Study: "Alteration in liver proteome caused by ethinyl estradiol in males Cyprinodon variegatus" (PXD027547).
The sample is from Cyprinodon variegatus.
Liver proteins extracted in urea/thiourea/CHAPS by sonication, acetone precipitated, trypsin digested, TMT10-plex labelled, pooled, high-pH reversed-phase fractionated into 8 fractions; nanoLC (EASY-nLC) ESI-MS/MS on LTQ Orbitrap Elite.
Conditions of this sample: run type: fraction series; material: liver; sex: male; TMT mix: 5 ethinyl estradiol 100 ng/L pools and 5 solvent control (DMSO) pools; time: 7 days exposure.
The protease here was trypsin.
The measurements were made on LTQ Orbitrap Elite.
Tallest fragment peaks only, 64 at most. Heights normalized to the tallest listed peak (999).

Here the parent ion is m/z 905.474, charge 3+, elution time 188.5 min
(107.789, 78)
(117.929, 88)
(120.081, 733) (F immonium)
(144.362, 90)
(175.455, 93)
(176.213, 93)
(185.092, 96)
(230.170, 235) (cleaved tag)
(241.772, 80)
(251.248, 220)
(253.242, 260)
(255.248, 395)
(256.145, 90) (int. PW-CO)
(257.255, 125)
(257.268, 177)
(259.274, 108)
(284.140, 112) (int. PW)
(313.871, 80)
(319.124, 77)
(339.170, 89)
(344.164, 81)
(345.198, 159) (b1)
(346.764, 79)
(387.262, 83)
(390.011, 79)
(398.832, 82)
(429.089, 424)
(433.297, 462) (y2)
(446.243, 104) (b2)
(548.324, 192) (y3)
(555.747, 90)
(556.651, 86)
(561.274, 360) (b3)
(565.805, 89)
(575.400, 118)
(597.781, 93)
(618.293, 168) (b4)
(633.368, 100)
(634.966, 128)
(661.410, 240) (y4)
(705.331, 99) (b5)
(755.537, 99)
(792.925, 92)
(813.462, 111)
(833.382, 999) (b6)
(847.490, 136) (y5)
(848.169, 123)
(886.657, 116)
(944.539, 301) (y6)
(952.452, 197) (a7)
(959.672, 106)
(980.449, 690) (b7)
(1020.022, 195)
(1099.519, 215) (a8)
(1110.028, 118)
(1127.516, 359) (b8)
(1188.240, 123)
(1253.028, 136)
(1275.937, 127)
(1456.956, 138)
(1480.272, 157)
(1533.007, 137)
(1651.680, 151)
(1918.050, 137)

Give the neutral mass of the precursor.
2713.400 Da, calculated as (m/z − 1.00728) × 3.

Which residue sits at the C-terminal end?
That is lysine (K).

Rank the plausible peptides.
{"[TMT6plex]-DTN[Deamidated]GSQFFITTVQTPWLDGK[TMT6plex]": "99%"}

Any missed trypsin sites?
The peptide contains none.

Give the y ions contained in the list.
y2, y3, y4, y5 and y6.

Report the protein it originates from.
Peptidyl-prolyl cis-trans isomerase (A0A3Q2C785), residues 146 to 165.